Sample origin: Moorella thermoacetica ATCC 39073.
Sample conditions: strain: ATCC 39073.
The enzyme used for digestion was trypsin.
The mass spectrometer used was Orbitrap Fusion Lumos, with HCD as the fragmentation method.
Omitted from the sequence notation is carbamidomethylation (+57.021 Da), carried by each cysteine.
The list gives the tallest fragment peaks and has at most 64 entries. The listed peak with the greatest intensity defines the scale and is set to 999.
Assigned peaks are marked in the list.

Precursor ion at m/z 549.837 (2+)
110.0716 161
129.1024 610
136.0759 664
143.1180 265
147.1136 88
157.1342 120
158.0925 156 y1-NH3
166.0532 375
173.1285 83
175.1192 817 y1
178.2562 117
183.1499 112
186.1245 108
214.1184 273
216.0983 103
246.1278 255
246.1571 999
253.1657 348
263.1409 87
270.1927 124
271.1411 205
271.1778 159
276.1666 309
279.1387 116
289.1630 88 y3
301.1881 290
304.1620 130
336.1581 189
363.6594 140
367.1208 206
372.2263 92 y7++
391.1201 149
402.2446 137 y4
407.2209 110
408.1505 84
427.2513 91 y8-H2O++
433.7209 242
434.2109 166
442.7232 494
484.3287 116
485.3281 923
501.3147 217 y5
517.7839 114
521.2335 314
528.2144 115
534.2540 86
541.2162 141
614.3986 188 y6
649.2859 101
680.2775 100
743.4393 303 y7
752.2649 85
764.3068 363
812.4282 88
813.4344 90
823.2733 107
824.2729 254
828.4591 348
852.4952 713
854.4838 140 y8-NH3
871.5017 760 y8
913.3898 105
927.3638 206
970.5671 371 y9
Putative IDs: {"KVQEIVLGGR": "99%"}
Modifications: none; Chemical formula: C48H87N15O14; Theoretical neutral mass: 1097.6557 Da; Order taken from the database: none